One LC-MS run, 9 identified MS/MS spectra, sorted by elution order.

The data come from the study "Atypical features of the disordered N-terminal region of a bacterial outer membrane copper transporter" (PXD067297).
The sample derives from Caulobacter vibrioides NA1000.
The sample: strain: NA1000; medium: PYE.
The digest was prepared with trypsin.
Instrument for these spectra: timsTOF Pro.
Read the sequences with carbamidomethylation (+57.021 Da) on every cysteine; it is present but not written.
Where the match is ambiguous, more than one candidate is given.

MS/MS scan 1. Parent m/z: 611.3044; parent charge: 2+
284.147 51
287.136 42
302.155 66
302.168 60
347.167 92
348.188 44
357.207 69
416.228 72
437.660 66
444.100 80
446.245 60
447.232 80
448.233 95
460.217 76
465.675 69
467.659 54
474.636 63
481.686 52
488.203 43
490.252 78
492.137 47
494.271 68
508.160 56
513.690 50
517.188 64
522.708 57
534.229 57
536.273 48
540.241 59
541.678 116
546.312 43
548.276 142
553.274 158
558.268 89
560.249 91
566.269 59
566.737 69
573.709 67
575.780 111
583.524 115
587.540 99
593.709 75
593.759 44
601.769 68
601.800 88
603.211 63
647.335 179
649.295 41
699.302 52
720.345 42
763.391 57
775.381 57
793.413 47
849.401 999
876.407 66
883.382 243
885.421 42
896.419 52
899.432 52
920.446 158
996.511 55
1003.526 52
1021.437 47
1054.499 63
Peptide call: SITASDVTGSQR
Certainty: very likely
Precursor mass error: -4.5 ppm; Protein's organism: Caulobacter vibrioides; Residues the ladder does not order: S1-T3, S5-D6, G9-R12
Interpreted peaks: y8 849.401, y6 647.335, y9 920.446, y5 548.276, y4 447.232, b3 302.168, b8 775.381

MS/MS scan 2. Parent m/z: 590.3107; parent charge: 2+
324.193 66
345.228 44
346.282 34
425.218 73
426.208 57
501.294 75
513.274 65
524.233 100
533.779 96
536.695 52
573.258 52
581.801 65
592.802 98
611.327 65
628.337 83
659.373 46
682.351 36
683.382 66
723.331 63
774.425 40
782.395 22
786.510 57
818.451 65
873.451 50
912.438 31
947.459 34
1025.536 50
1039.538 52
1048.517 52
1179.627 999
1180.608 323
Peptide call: PGLETAEHGLR
Certainty: very likely
Precursor mass error: +2.1 ppm; Protein's organism: Caulobacter vibrioides; Residues the ladder does not order: P1-G2, E4-T5, E7-H8, G9-R11
Interpreted peaks: y9²⁺ 513.274, parent-NH3²⁺ 581.801, y5 611.327, y9 1025.536, y3 345.228, y6 682.351, y8 912.438

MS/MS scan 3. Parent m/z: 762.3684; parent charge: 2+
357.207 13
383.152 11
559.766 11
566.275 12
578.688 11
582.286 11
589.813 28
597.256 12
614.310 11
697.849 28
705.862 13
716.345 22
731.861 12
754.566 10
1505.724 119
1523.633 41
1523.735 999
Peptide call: ETDTLRPENSFSK
Certainty: very likely
Precursor mass error: -2.7 ppm; Protein's organism: Caulobacter vibrioides; Residues the ladder does not order: T2-D3, T4-R6, P7-E8, N9-K13
Interpreted peaks: parent 1523.735, y12²⁺ 697.849, y10²⁺ 589.813, b6 716.345, y5 582.286

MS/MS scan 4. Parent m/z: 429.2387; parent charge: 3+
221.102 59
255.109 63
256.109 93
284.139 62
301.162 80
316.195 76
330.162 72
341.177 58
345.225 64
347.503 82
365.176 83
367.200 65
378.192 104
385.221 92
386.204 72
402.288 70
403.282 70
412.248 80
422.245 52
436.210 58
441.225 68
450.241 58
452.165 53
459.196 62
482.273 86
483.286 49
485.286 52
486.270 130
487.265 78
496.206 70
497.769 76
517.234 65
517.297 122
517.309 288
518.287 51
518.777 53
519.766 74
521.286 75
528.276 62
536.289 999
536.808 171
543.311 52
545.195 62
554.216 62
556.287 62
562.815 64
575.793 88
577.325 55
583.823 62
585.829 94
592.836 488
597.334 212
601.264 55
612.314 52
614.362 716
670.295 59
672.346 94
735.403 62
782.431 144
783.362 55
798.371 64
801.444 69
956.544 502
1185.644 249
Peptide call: TLDRWPDKVR
Certainty: near certain
Precursor mass error: +0.3 ppm; Protein's organism: Caulobacter vibrioides; Residues the ladder does not order: K8-R10
Interpreted peaks: y8²⁺ 536.289, y5 614.362, y7 956.544, y9²⁺ 592.836, y4 517.309, y5-NH3 597.334, y6-H2O 782.431, b4 486.270, b5 672.346, int LDR 385.221, b3 330.162, y3 402.288, int WP 284.139, y9-H2O²⁺ 583.823

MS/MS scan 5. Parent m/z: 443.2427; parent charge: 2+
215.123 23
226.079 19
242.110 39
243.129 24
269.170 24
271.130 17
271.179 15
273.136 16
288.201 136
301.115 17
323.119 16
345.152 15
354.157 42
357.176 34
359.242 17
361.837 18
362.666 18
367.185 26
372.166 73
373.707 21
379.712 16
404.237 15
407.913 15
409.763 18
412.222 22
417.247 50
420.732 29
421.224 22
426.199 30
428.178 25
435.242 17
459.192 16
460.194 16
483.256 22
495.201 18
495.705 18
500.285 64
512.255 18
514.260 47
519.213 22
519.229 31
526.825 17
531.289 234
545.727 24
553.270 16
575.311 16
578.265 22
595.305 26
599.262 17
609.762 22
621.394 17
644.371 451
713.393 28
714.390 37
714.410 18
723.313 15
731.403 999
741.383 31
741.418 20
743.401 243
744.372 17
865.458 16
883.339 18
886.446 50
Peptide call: AATPADALR
Certainty: very likely
Precursor mass error: -0.8 ppm; Protein's organism: Caulobacter vibrioides; Residues the ladder does not order: T3-A5, L8-R9
Interpreted peaks: y7 743.401, y2 288.201, b5 412.222, y3 359.242, y2-NH3 271.179

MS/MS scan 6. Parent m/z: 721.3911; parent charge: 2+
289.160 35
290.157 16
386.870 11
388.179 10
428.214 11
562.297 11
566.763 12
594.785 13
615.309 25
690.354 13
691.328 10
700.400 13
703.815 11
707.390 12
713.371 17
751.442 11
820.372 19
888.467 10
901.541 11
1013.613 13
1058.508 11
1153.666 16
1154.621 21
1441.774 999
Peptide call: LVPGRVEISSDNR
Certainty: very likely
Precursor mass error: -0.6 ppm; Protein's organism: Caulobacter vibrioides; Residues the ladder does not order: L1-V2, P3-V6, I8-D11, N12-R13
Interpreted peaks: y2 289.160, y11²⁺ 615.309, y7 820.372, y9-NH3 1058.508, b7 751.442, y6 691.328

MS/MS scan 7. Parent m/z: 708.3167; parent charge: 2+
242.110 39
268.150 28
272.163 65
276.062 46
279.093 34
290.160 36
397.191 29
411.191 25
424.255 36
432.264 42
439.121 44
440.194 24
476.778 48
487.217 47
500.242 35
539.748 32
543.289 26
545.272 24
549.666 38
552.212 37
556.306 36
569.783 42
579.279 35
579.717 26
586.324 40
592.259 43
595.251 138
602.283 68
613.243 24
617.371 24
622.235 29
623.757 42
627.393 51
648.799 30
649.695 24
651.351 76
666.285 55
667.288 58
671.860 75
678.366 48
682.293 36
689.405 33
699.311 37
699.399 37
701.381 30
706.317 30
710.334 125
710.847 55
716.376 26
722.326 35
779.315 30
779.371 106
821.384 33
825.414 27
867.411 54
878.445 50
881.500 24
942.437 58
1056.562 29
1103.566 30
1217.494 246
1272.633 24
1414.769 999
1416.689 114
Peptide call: VVCDYIAGM[Oxidation]TDR
Certainty: very likely
Precursor mass error: -2.3 ppm; Protein's organism: Caulobacter vibrioides; Residues the ladder does not order: C3-D4, G8-R12
Interpreted peaks: y10 1217.494, y5 595.251, y7 779.371, y8 942.437, y6 666.285, parent-H2O²⁺ 699.311, b7 821.384

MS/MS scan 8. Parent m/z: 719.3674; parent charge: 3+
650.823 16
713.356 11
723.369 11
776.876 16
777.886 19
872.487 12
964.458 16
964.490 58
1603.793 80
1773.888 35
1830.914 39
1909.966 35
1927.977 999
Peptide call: VEPGGLGTFPAEEPKKDDAAK
Certainty: very likely
Precursor mass error: +0.3 ppm; Protein's organism: Caulobacter vibrioides; Residues the ladder does not order: V1-E2, G5-L6, G7-T8, F9-E13, P14-K21
Interpreted peaks: y19 1927.977, y15 1603.793, y19²⁺ 964.490, y18 1830.914, y17 1773.888, y19-H2O 1909.966, y8 872.487, y13²⁺ 723.369, parent-H2O³⁺ 713.356

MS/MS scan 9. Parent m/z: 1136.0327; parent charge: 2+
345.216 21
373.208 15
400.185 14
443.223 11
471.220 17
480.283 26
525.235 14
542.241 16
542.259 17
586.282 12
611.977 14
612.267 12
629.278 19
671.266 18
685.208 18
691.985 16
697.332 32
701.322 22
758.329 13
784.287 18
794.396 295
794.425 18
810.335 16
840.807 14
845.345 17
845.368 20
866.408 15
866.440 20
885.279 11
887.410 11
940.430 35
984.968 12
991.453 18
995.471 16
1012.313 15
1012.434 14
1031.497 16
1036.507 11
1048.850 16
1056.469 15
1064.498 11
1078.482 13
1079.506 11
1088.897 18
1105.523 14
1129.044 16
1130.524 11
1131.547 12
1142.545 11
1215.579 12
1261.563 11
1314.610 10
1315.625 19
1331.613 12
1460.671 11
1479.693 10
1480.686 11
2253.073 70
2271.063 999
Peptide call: QAAEAASESLATFEAPPPCPAR
Certainty: very likely
Precursor mass error: -5.7 ppm; Protein's organism: Caulobacter vibrioides; Residues the ladder does not order: Q1-A2, A3-E4, L10-T12, F13-A15, P17-R22
Interpreted peaks: parent 2271.063, y7 794.396, b10-H2O 940.430, y6 697.332, b9 845.368, b7 629.278, b5 471.220, b6 542.259, int SLAT 373.208, b4 400.185, b6-NH3 525.235, b8 758.329, b7-NH3 612.267, a5 443.223, y20²⁺ 1036.507, b15-NH3 1460.671, b12 1130.524